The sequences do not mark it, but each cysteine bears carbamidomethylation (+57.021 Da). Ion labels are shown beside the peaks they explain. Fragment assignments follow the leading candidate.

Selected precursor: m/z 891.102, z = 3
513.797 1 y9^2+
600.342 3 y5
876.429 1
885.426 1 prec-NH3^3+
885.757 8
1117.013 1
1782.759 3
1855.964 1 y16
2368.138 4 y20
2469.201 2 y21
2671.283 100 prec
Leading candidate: TTTHSQCTEEELLDQGIKPNTIR
Match confidence: 0.60
Competing matches: none of these (0.40)

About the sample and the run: Digestion protease: trypsin.